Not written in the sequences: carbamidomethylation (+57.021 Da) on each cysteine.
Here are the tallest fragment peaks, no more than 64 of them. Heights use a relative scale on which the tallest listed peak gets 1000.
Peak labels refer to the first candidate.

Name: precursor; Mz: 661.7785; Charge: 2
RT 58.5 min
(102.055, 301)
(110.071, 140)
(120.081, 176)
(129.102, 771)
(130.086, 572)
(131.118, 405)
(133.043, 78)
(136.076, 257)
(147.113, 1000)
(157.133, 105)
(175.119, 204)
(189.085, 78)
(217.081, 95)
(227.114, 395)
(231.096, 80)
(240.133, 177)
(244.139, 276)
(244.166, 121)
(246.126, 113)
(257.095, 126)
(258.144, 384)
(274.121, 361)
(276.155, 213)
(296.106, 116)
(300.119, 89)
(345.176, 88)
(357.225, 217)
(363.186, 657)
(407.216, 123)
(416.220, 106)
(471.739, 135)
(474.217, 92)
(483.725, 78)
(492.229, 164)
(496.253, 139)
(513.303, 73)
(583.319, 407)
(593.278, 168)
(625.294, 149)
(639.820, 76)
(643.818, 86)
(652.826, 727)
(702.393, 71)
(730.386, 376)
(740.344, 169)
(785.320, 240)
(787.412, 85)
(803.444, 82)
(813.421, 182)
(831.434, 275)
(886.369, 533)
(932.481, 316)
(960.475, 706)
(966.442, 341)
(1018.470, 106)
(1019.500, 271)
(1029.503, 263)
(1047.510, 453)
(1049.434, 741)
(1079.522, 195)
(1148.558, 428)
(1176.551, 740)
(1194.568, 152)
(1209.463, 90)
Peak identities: {"y1": 175.119, "y4": 496.253, "y5": 625.294, "y6": 785.320, "y7": 886.369, "y8": 1049.434, "y9": 1209.463, "b2": 274.121, "a2": 246.126, "Imm-E": 102.055, "Imm-C(cam)": 133.043, "Imm-Y": 136.076}
Call: LCYTCESAYR
Conf.: 99%
Modifications: only the fixed ones
Molecular formula: C55H83N15O19S2
Calculated mass: 1321.5431 Da
Error: -0.5 ppm
Bonds covered: 7 of 9
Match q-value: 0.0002
Protein: Protrudin (Zfyve27, Q3TXX3)
Protein positions: 168-177
Organism: Mus musculus
Residues whose order the peaks leave open: S7-Y9
Probable second peptide in the scan: SRLPEFTESEK [z=2] - y1 147.113, b2 244.139, y2 276.155, b3 357.225, y3 363.186, y4 492.229, b5 583.319, y5 593.278, b6 730.386, y6 740.344, b7 831.434, b8 960.475, y8 966.442, b9 1047.510, y9 1079.522, b10 1176.551

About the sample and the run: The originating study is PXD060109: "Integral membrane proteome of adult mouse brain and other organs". Sample from Mus musculus. The sample: genotype: wild type; material: intestine; extract: integral membrane fraction (carbonate-extracted); time: adult. Digest: trypsin.